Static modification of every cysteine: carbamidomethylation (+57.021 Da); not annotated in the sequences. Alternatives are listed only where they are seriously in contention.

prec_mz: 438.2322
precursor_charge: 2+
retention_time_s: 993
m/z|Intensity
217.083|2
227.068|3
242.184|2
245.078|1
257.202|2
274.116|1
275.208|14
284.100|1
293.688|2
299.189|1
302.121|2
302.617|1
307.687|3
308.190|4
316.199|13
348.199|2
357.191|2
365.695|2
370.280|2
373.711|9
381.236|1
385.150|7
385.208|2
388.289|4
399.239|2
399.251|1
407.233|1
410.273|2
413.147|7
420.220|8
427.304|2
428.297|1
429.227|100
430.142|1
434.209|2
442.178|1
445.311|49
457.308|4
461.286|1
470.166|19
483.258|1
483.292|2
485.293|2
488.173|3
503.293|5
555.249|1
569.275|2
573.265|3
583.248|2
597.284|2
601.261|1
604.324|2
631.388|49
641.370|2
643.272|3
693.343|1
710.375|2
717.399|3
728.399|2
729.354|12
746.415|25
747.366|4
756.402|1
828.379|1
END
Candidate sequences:
#1 EDWGLKK | 99%
PTMs: none; Molecular formula: C40H62N10O12; Backbone bonds with an ion: 6 of 6; Observed mass: 874.450 Da; Stretches of unproven order: none
Annotation:
a2 217.083
b2-H2O 227.068
internal-LK 242.184
b2 245.078
y2 275.208
y5-NH3(2+) 307.687
y5(2+) 316.199
internal-WGL 357.191
y3-H2O 370.280
y6(2+) 373.711
y3 388.289
b3-H2O 413.147
y4-H2O 427.304
p-H2O(2+) 429.227
y4 445.311
b4-H2O 470.166
b4 488.173
a5 573.265
b5-H2O 583.248
b5 601.261
y5 631.388
y6-H2O 728.399
b6 729.354
y6 746.415

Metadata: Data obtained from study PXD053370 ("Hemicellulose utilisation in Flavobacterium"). Sample origin: Flavobacterium sp. F52. Sample conditions: material: whole cells; medium: minimal A medium with glucose. Proteolytic enzyme: trypsin. The experiment used Orbitrap Fusion as its mass spectrometer.